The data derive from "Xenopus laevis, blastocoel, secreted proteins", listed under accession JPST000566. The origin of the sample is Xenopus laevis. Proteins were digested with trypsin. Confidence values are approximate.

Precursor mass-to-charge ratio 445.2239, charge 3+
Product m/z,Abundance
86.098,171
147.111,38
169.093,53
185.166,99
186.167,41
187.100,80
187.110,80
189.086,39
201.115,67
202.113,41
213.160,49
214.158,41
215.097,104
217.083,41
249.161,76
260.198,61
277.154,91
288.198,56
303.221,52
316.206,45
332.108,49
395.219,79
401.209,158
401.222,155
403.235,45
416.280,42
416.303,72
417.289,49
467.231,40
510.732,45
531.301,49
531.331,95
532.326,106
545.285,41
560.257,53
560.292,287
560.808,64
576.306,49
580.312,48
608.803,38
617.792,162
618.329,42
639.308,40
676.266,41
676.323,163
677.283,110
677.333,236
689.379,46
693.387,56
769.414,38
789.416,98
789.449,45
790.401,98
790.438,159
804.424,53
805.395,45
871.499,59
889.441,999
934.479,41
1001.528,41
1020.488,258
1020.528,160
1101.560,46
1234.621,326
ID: VDVSEDLSRGEK
How sure: fairly confident, 90%
Modifications: none
Mass error: -1.7 ppm
Intensity explained: 32%
Order not shown by the fragments: S8-R9, G10-E11
Identified fragments: 147.111 (y1+ +K) | 576.306 (y5+) | 689.379 (y6+ +L) | 804.424 (y7+ +D) | 467.231 (y8++ +E) | 1020.488 (y9+ +S) | 510.732 (y9++) | 560.292 (y10++ +V) | 1234.621 (y11+ +D) | 617.792 (y11++) | 215.097 (b2+ +VD) | 401.209 (b4+ +VS) | 1001.528 (b9+) | 1101.560 (y10-H2O+) | 608.803 (y11-H2O++) | 187.110 (a2+) | 332.108 (SED internal) | 86.098 (imm. L/I)